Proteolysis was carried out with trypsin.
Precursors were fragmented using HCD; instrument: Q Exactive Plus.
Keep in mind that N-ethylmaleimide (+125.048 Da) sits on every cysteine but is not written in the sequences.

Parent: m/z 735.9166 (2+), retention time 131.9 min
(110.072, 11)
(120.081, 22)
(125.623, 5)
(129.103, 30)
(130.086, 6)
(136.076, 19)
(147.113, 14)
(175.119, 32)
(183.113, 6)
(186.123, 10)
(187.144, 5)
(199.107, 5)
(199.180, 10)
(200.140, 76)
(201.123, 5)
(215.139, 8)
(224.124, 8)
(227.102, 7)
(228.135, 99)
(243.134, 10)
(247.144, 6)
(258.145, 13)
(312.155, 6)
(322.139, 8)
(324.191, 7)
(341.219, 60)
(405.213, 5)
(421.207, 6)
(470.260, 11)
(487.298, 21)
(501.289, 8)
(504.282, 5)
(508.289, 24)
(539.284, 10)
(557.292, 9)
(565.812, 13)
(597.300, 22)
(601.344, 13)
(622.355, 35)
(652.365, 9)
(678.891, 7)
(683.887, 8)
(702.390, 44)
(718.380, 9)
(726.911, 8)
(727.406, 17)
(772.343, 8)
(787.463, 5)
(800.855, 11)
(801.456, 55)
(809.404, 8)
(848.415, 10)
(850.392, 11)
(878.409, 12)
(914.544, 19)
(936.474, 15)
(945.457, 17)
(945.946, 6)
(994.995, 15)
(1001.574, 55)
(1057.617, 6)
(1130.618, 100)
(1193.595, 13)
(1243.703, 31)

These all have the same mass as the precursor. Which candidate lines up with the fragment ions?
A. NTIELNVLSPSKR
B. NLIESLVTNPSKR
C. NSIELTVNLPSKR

B, that is, NLIESLVTNPSKR.

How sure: 0.99
Assigned peaks: y1 at 175.119 | int SL-H2O at 183.113 | a2 at 200.140 | int SL at 201.123 | int IE-CO at 215.139 | b2 at 228.135 | int IE at 243.134 | b3-NH3 at 324.191 | b3 at 341.219 | b4 at 470.260 | y4 at 487.298 | y9^2 at 501.289 | b5-H2O at 539.284 | b5 at 557.292 | y10^2 at 565.812 | y5 at 601.344 | y11^2 at 622.355 | b6-H2O at 652.365 | y12^2 at 678.891 | y6 at 702.390 | precursor-H2O^2 at 726.911 | precursor-NH3^2 at 727.406 | y7 at 801.456 | y8 at 914.544 | y9 at 1001.574 | y10 at 1130.618 | y11 at 1243.703